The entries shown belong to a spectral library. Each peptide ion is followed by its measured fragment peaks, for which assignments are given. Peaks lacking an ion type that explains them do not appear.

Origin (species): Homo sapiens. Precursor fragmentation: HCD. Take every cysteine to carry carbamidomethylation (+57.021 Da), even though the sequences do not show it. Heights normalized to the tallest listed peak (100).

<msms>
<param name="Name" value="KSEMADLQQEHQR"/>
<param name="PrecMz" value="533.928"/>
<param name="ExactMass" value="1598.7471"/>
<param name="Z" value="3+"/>
<mzs>175.120 300.158 303.180 404.688 440.240 469.740 569.282 619.786 628.299 644.279 662.279 680.312 697.338 736.337 825.398</mzs>
<intensities>30 15 17 15 27 17 72 17 20 21 62 20 100 55 31</intensities>
<assignment>"y1" "int ADL" "y2" "y6-NH3 2+" "y3" "y7 2+" "y4" "y10-NH3 2+" "y10 2+" "b6-H2O" "b6" "y5-NH3" "y5" "y12 2+" "y6"</assignment>
</msms>
Reliability: 0.99

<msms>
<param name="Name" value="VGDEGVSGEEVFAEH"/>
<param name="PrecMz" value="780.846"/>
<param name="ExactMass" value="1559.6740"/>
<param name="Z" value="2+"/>
<mzs>110.072 129.102 156.077 157.097 173.057 187.072 241.083 245.078 259.094 267.108 272.124 285.119 302.100 356.156 359.119 373.170 383.160 401.168 430.194 440.178 458.190 503.225 529.264 539.252 557.260 602.295 860.384 917.402 1004.432 1103.503 1160.519</mzs>
<intensities>12 3 26 4 3 6 7 17 3 5 26 5 18 22 5 5 5 14 3 17 25 28 17 9 21 5 10 33 100 12 25</intensities>
<assignment>"Imm-H" "a2" "y1" "b2" "int GD" "int EG" "int EE-H2O" "int DE" "int EE" "y2-H2O" "b3" "y2" "int GDE" "y3" "int GDEG" "a4" "b4-H2O" "b4" "a5" "b5-H2O" "b5" "y4" "a6" "b6-H2O" "b6" "y5" "y7" "y8" "y9" "y10" "y11"</assignment>
</msms>
Reliability: 0.99

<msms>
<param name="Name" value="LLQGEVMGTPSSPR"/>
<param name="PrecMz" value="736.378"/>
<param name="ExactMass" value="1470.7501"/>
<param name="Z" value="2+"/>
<mzs>175.119 186.088 199.180 227.174 242.149 272.171 288.136 297.121 315.130 355.233 359.206 369.177 543.287 614.292 644.335 701.356 814.393 832.395 931.462 1060.509 1099.524 1117.528 1245.588</mzs>
<intensities>9 8 40 20 11 12 7 4 19 13 9 8 76 33 17 98 7 100 64 18 6 80 23</intensities>
<assignment>"y1" "int QG" "a2" "b2" "int LQ" "y2" "int VMG" "int QGE-H2O" "int QGE" "b3" "y3" "int PSSP" "y5" "y12-H2O 2+" "y6" "y7" "y8-H2O" "y8" "y9" "y10" "y11-H2O" "y11" "y12"</assignment>
</msms>
Reliability: 0.99